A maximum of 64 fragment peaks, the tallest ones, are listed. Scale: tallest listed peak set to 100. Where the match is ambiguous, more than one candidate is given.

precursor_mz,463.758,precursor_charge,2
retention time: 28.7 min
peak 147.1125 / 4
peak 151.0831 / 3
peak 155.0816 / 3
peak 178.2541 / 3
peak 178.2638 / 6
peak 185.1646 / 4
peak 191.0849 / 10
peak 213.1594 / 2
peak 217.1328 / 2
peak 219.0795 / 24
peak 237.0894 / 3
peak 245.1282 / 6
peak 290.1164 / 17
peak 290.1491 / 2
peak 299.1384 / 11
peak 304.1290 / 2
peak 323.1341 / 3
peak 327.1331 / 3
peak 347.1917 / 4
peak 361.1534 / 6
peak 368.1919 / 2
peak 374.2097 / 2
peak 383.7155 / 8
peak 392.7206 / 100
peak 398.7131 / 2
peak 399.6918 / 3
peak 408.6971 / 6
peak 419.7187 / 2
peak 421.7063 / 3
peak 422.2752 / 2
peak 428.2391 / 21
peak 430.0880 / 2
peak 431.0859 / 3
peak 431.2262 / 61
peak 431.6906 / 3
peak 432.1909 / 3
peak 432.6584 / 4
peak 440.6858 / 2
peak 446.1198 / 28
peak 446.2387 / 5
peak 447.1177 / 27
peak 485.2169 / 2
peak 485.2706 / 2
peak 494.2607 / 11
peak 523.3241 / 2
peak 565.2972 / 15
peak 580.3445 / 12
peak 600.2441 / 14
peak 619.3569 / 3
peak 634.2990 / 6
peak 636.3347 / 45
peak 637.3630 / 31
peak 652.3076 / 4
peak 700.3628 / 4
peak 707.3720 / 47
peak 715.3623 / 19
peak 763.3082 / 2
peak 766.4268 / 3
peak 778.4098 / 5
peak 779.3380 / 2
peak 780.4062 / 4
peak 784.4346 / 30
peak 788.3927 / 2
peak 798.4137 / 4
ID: AAFGGTFKK
Confidence in the match: 0.99
Formula: C44H67N11O11; Calculated mass: 925.5022 Da; Share of listed intensity explained: 34%; Bonds covered: 8 of 8; Protein match: Phospholipid transfer protein (PLTP, P55058)
Assigned peaks:
| m/z | ion |
|---|---|
| 147.11 | y1 |
| 290.15 | b3 |
| 383.72 | y7-H2O^2+ |
| 392.72 | y7^2+ |
| 422.28 | y3 |
| 428.24 | y8^2+ |
| 523.32 | y4 |
| 580.34 | y5 |
| 619.36 | y6-H2O |
| 634.30 | b7-H2O |
| 637.36 | y6 |
| 652.31 | b7 |
| 766.43 | y7-H2O |
| 780.41 | b8 |
| 784.43 | y7 |
Probably mixed in: M(ox)AAAAFAEK [z=2] - b2 219.08, b3 290.12, y3 347.19, b4 361.15, b5 432.19, y4 494.26, y5 565.30, y6 636.33, y7 707.37, y8 778.41, b8 779.34

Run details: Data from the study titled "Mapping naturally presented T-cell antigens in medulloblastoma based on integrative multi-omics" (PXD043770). Derived from Homo sapiens. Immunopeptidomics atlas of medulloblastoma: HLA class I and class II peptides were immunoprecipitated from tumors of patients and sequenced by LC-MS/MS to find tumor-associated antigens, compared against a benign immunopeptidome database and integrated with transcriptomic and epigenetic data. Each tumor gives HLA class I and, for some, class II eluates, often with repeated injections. Experimental condition: material: brain tumor tissue; clinical group: medulloblastoma; extract: HLA class I immunoprecipitation (W6/32). The spectra come from peptides that were not subjected to protease digestion. How were the spectra acquired? On Orbitrap Fusion Lumos, using CID.